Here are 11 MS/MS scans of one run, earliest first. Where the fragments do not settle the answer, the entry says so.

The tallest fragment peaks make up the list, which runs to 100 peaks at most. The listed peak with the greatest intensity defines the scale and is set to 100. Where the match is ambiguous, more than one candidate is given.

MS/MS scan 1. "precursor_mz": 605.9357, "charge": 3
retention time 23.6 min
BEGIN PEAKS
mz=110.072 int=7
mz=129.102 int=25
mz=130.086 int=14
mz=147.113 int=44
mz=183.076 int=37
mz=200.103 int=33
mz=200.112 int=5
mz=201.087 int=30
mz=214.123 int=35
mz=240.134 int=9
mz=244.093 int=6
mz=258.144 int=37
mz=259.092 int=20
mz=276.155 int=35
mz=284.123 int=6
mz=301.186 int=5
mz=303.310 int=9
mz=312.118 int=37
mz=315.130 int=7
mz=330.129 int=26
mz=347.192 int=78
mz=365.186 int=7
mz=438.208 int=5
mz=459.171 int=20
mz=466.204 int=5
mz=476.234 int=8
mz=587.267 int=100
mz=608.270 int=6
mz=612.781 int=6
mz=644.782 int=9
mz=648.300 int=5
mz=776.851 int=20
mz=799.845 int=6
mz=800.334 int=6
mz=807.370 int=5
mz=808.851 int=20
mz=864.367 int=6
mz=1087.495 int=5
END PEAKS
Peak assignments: no ion series assigned
Possible peptides: unknown

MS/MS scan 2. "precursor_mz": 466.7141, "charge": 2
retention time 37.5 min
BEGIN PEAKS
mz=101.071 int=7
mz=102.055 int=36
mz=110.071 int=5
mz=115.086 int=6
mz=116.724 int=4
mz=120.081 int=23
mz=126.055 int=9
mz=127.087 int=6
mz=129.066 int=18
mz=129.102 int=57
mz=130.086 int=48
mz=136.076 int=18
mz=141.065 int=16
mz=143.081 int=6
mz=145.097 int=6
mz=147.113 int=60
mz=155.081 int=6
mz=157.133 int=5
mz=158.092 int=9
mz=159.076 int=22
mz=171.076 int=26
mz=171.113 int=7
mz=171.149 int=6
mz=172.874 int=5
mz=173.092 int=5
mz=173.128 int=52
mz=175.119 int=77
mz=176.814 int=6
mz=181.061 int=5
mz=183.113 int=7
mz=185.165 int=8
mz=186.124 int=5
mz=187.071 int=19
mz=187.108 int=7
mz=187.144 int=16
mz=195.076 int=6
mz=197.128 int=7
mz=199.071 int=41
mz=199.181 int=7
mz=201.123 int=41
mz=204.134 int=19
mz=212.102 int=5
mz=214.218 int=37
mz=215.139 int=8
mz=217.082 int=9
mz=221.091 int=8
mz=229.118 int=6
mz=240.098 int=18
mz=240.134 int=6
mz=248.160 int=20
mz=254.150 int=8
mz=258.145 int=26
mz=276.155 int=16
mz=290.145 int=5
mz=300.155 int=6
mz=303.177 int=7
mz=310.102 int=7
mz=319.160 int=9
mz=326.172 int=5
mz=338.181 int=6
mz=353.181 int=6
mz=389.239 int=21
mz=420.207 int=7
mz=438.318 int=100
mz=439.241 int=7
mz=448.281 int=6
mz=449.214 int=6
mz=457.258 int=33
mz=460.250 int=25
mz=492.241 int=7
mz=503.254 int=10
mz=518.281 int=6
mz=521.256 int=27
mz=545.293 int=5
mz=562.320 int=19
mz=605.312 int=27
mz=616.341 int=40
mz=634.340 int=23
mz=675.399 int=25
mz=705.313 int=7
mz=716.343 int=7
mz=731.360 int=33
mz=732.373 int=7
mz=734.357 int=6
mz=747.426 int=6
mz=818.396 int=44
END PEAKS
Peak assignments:
imm(Q): 101.071
imm(E): 102.055
y1-H2O: 129.102
y1-NH3: 130.086
y1: 147.113
a2: 171.076
b2-H2O: 181.061
b2: 199.071
y2-H2O: 258.145
y2: 276.155
b3-H2O: 310.102
y3: 389.239
y4: 518.281
y5: 605.312
y6-H2O: 716.343
y6: 734.357
Possible peptides:
1. (-17.03)-QSESELEK (near certain, 98%)
Mods: cyclisation to pyroglutamate on the N-terminus
Molecular formula: C38H61N9O18
Calculated mass: 931.4135 Da
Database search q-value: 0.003
From protein: ADAM10 endopeptidase (Adam10, A0A2B4RN56)
Order not fixed by the main ion series: Q1-S2

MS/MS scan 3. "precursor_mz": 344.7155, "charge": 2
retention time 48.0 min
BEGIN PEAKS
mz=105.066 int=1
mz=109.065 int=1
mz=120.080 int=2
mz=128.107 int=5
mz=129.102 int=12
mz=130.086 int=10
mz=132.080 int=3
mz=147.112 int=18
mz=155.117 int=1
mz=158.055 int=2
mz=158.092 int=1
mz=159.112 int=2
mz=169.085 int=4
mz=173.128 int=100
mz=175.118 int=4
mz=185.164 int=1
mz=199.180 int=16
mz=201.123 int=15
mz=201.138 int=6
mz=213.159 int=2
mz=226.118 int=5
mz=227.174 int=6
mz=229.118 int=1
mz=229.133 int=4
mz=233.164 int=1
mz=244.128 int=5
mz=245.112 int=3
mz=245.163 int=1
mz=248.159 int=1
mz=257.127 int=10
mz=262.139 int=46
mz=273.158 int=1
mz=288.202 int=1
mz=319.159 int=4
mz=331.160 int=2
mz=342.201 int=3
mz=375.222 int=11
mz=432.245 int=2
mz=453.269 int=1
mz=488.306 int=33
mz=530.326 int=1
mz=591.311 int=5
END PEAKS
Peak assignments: no ion series assigned
Possible peptides: unidentified

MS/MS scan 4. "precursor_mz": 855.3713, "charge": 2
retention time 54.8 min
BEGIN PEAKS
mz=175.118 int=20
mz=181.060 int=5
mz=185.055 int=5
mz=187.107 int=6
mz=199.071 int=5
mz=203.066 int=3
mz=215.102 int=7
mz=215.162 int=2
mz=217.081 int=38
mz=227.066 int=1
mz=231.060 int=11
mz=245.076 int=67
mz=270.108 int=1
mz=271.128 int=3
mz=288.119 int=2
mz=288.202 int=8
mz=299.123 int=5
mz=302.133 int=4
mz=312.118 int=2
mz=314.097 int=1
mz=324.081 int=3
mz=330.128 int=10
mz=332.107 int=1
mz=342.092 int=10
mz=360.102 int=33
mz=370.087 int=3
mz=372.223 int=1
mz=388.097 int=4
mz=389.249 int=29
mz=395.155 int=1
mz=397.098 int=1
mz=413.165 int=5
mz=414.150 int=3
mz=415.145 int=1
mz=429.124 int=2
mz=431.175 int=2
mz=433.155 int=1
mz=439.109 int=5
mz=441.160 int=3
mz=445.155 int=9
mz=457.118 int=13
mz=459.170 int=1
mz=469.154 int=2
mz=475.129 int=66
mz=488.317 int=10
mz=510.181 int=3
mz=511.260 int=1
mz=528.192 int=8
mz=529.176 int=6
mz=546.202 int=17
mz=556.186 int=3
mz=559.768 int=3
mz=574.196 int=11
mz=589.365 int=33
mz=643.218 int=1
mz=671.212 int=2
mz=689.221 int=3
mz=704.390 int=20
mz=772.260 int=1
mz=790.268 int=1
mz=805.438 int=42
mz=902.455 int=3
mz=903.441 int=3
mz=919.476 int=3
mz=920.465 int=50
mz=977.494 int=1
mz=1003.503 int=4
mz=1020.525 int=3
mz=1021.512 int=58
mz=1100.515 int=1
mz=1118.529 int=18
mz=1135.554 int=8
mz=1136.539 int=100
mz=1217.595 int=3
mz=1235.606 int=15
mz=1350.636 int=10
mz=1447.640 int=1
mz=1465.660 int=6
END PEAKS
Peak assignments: no ion series assigned
Possible peptides: none found

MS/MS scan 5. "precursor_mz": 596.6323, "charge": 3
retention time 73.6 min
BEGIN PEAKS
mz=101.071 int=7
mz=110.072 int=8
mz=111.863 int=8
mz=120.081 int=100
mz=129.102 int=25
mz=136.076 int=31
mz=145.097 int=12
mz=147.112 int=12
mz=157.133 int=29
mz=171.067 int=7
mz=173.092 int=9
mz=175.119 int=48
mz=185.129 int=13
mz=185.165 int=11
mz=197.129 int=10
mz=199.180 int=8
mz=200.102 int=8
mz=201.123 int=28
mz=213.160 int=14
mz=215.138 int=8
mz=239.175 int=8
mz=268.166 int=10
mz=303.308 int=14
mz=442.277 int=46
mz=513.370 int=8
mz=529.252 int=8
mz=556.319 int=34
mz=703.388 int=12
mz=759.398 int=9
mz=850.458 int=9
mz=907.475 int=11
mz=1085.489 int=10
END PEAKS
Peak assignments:
imm(Q): 101.071
imm(H): 110.072
imm(F): 120.081
y1: 175.119
int. PV: 197.129
int. PVA: 268.166
y4: 442.277
y5: 556.319
y6: 703.388
y7: 850.458
y8: 907.475
b10: 1085.489
Possible peptides:
1. DGSHKEQVGFFNPVAR (very likely, 90%)
Mods: none
Molecular formula: C79H118N24O24
Calculated mass: 1786.8751 Da
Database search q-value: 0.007
Order not fixed by the main ion series: D1-V8, P13-A15

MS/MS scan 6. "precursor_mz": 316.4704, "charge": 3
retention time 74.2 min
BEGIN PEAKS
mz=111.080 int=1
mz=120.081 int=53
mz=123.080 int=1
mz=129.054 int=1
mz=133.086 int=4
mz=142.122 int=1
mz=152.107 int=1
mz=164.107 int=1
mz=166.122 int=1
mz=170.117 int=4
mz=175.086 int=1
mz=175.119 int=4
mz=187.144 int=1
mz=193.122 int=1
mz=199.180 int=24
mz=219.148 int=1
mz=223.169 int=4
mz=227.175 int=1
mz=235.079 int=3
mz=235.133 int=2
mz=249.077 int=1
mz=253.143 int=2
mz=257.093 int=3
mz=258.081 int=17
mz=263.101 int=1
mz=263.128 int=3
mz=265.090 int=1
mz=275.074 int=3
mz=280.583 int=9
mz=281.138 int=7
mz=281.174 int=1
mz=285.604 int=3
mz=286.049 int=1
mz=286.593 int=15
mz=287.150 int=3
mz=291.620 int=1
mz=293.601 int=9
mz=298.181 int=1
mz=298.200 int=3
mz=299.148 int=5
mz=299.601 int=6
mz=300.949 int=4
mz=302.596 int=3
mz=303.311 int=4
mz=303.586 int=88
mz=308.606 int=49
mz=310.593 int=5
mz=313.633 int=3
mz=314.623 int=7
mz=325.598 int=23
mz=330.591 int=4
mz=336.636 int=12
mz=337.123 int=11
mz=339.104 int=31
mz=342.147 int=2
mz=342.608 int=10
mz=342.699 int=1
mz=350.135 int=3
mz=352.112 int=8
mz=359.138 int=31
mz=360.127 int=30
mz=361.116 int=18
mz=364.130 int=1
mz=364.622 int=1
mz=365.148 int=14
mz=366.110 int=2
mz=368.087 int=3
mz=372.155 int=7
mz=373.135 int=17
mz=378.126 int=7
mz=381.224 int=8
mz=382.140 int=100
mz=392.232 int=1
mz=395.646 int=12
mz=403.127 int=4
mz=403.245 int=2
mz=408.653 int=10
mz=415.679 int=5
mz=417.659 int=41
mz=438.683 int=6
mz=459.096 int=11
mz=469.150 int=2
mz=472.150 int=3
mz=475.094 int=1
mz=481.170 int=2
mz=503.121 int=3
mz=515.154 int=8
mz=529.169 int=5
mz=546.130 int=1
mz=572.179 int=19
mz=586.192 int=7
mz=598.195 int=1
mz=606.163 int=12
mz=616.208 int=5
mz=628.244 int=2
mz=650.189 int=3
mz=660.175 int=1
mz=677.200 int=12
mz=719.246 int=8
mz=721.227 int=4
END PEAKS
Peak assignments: no ion series assigned
Possible peptides: unknown

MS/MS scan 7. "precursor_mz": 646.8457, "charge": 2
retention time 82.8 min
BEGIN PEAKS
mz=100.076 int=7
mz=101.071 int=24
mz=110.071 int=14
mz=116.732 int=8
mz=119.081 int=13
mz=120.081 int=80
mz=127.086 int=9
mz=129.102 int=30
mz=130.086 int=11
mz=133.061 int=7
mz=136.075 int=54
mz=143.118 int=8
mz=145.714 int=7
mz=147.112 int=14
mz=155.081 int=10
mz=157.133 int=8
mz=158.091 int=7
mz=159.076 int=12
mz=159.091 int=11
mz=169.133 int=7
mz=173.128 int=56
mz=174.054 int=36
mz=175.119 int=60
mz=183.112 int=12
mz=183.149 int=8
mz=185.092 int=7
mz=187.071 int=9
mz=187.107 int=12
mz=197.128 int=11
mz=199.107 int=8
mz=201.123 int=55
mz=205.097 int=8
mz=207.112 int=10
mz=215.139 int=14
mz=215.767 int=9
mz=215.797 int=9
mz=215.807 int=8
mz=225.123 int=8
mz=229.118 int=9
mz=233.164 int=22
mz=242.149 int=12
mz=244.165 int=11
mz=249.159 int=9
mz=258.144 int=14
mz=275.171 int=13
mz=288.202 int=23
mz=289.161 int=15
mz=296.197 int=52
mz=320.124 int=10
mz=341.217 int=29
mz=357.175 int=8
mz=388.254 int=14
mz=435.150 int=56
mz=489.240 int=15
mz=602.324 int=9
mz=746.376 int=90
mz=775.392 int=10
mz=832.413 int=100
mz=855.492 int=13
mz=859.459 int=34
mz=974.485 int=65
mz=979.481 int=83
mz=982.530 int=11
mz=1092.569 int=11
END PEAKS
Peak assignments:
imm(Q): 101.071
imm(F): 120.081
y1-H2O: 129.102
y1-NH3: 130.086
y1: 147.112
a2: 173.128
b2-H2O: 183.112
b2: 201.123
y2-NH3: 258.144
y2: 275.171
b3-H2O: 296.197
int. NEI: 357.175
y3: 388.254
y7: 775.392
y8: 832.413
y9: 979.481
y10: 1092.569
Possible peptides:
1. LSIFGGSNEIQK (near certain, 99%)
Mods: none
Molecular formula: C57H93N15O19
Calculated mass: 1291.6772 Da
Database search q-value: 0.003
Order not fixed by the main ion series: L1-S2, G6-E9

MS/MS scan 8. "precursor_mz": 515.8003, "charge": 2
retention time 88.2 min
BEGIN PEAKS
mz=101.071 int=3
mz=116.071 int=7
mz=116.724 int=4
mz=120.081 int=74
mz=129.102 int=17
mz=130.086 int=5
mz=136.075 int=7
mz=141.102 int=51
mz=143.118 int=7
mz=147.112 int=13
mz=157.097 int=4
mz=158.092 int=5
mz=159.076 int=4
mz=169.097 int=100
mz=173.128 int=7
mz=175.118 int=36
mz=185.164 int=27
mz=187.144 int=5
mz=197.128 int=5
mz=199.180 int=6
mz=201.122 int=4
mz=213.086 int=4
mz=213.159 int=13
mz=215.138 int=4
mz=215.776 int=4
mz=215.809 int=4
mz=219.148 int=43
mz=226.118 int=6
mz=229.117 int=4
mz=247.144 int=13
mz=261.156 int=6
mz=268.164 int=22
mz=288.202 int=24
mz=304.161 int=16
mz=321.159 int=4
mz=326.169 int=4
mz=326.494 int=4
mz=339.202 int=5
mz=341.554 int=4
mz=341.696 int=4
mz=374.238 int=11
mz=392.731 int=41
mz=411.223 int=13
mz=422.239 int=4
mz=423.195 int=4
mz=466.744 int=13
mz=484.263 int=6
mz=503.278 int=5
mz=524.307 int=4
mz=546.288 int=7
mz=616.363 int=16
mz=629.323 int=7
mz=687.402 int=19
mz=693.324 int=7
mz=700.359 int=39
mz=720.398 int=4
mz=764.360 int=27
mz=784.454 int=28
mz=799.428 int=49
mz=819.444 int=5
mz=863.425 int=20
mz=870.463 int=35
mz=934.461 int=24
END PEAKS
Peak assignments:
imm(F): 120.081
y1-H2O: 129.102
y1-NH3: 130.086
y1: 147.112
a2: 219.148
b2: 247.144
y2: 261.156
y3: 374.238
y7 2+: 392.731
int. PAIE: 411.223
y4: 503.278
int. PAIEL: 524.307
y5: 616.363
y6: 687.402
y7: 784.454
Possible peptides:
1. VFPAIELNK (near certain, 99%)
Mods: none
Molecular formula: C49H79N11O13
Calculated mass: 1029.5859 Da
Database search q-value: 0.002
Order not fixed by the main ion series: V1-F2

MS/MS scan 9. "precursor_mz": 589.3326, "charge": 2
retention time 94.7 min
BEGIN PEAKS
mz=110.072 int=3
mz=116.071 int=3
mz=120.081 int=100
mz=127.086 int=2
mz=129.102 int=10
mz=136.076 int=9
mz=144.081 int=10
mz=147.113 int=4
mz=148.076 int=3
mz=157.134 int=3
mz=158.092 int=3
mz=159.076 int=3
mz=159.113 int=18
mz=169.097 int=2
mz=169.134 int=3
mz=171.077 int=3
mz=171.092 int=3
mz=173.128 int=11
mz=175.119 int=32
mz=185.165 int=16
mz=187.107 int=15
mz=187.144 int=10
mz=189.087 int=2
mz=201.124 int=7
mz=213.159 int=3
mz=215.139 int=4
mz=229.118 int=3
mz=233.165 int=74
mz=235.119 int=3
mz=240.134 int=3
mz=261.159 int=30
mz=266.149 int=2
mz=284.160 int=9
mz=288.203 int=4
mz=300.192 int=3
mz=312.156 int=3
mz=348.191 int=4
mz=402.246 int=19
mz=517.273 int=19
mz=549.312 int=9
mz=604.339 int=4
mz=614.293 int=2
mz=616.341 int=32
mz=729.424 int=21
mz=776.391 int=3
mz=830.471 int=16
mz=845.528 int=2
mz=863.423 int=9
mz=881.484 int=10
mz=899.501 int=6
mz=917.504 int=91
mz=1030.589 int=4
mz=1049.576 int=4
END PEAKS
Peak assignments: no ion series assigned
Possible peptides: none found

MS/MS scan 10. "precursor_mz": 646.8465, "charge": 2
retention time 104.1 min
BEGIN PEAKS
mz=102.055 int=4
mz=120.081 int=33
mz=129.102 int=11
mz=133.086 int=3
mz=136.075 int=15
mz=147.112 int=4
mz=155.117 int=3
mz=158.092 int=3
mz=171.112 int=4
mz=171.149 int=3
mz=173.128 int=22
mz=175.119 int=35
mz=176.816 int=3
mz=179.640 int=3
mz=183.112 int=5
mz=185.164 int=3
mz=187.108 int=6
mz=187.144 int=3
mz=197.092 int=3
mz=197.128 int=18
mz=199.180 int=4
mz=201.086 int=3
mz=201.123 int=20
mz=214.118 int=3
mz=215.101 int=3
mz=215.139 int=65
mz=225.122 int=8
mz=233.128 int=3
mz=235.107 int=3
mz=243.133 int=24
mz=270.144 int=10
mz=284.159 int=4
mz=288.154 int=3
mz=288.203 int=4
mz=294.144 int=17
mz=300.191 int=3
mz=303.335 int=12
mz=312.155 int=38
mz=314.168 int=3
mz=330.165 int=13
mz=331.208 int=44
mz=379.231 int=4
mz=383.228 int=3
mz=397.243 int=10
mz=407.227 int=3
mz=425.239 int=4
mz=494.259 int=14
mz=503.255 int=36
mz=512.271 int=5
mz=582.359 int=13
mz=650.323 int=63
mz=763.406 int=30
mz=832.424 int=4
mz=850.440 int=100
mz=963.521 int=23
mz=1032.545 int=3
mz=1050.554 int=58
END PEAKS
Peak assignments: no ion series assigned
Possible peptides: no reliable match

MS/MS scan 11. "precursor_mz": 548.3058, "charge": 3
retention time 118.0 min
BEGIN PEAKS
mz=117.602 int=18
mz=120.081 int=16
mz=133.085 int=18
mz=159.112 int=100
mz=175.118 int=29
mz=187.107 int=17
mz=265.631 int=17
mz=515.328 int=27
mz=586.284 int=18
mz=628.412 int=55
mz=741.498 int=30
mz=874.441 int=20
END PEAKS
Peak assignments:
a2: 159.112
y1: 175.118
b2: 187.107
y4: 515.328
y5: 628.412
y6: 741.498
Possible peptides:
1. SVEELNTELLNLLR (very likely, 90%)
Mods: none
Molecular formula: C71H123N19O25
Calculated mass: 1641.8938 Da
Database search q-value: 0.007
Order not fixed by the main ion series: S1-V2, E3-E8, N11-L13

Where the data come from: The protease used was trypsin. Instrument = Q Exactive HF.